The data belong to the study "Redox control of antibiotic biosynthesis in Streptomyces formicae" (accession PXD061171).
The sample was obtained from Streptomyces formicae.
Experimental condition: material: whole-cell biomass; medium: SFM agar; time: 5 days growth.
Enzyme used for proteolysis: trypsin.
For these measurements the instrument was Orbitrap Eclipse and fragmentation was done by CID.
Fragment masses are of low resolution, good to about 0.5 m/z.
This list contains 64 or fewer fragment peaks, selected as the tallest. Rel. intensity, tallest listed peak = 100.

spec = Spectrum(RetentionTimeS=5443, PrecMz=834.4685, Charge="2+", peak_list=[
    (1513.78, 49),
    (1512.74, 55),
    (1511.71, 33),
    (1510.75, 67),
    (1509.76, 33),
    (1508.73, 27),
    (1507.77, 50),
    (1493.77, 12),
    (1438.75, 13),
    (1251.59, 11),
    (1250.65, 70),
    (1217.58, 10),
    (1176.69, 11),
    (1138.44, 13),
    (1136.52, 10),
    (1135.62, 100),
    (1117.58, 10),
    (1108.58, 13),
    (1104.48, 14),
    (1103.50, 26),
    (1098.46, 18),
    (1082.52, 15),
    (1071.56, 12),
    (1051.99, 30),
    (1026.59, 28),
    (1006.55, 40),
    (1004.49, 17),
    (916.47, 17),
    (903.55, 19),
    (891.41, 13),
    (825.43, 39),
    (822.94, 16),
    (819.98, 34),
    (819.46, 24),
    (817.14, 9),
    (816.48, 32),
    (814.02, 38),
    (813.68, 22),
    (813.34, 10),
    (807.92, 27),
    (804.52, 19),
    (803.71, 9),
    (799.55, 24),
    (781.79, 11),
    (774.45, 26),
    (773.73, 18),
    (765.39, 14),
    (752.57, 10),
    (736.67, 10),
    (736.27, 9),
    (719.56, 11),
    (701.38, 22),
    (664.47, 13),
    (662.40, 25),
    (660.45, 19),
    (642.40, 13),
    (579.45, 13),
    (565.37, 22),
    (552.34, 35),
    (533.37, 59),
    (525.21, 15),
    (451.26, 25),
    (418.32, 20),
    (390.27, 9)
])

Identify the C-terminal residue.
It is arginine (R).

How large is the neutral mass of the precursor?
The m/z less the proton mass (1.00728), all multiplied by 2, is 1666.922 Da.

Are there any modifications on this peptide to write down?
Yes, it has a TMTpro tag on the N-terminus.

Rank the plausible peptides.
1. [+304.2071]-IDEGLASVSLFGR 99%

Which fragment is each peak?
a1 390.27, b1 418.32, b2 533.37, y5 579.45, b3 662.40, b4-H2O 701.38, y7 765.39, a5 804.52, y8-NH3 819.46, parent-H2O++ 825.43, b6 903.55, y10 1006.55, b8-H2O 1071.56, y11-H2O 1117.58, y11 1135.62, y11 isotope 1136.52, b9 1176.69, y12 1250.65, y12 isotope 1251.59, b12 1493.77

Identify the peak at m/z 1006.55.
m/z 1006.55 = y10; the last 10 residues (GLASVSLFGR), charge 1+.

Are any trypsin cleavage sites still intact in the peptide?
It has none.